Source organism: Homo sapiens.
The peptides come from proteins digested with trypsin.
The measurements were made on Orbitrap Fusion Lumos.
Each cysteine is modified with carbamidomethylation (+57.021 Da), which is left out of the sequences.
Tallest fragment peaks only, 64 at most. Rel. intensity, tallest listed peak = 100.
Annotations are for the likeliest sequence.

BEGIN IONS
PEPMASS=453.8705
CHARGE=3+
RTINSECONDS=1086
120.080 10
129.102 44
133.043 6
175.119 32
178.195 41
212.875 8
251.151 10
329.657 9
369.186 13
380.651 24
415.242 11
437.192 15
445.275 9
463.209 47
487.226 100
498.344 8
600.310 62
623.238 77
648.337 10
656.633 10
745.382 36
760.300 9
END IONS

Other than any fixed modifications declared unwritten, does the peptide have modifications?
No, nothing to report.

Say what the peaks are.
175.12 (y1) | 463.21 (y4) | 623.24 (y5) | 760.30 (y6) | 380.65 (y6++) | 437.19 (y7++) | 487.23 (b4) | 600.31 (b5) | 369.19 (b6++) | 251.15 (int. LH) | 133.04 (imm. C(cam))

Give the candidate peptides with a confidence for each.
{"RSQDLHCGACR": "99%"}

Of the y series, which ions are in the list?
y1, y4, y5, y6 and y7.

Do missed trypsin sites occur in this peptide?
No cut occurred after R1, so the count is 1.